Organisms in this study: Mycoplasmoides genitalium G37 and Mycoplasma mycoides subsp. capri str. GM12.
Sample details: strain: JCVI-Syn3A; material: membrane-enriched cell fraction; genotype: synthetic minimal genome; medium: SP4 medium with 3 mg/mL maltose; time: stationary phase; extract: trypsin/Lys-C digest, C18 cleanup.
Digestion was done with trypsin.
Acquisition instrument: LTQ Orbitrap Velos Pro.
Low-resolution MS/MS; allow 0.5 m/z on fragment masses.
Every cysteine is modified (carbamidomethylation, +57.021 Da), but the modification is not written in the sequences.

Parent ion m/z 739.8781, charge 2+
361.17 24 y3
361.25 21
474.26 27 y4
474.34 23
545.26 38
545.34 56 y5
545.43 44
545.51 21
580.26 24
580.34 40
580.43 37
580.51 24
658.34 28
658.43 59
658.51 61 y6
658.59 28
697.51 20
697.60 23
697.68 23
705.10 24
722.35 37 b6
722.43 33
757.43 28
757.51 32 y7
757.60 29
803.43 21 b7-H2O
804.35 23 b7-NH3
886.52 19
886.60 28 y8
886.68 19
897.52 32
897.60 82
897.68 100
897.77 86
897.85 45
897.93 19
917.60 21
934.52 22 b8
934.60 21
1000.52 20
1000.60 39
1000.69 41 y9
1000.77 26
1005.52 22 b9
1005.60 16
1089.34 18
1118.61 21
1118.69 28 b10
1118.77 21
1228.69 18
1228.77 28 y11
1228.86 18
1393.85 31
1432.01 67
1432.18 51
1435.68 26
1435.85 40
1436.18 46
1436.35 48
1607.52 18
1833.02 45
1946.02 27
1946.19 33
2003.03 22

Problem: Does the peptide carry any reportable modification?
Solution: Modifications to report: none.

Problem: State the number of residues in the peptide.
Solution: It has 13 residues.

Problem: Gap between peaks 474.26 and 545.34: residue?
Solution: Subtraction gives 71.08, which matches the residue mass of alanine (A) (71.04).

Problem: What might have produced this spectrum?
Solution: SYDLNEVIALADR
Chance of being right: 0.99

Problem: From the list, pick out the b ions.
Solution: b6, b8, b9 and b10.